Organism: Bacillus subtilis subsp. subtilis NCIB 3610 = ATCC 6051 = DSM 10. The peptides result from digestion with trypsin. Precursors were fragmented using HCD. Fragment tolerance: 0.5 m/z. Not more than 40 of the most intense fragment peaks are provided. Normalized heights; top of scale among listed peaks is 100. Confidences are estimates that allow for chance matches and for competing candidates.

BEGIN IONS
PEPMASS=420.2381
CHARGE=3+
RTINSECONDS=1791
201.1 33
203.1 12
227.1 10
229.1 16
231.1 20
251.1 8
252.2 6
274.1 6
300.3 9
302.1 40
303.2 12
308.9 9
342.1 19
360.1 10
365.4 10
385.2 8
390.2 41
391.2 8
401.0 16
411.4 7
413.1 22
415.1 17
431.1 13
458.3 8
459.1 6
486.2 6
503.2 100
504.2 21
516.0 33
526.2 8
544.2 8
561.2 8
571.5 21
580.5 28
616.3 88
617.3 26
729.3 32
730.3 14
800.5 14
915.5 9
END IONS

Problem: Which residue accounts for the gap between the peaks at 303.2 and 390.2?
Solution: Difference 87.0, in line with serine (S) (residue mass 87.0).

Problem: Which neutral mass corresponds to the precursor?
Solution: The m/z less the proton mass (1.00728), all multiplied by 3, is 1257.692 Da.

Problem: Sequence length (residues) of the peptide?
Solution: A total of 11 residues.

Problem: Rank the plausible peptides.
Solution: VEDDALILSKR - 99%

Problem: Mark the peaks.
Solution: 201.1: a2 | 229.1: b2 | 303.2: y2 | 308.9: y5^2 | 365.4: y6^2 | 390.2: y3 | 391.2: y3 M+1 | 401.0: y7^2 | 431.1: a4 | 458.3: y8^2 | 486.2: y4-17 | 503.2: y4 | 504.2: y4 M+1 | 516.0: y9^2 | 571.5: y10-18^2 | 580.5: y10^2 | 616.3: y5 | 617.3: y5 M+1 | 729.3: y6 | 730.3: y6 M+1 | 800.5: y7 | 915.5: y8

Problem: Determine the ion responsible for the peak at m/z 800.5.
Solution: m/z 800.5 is identified as y7, representing the last 7 residues (ALILSKR), charge 1+.

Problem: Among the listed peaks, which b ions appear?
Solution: b2.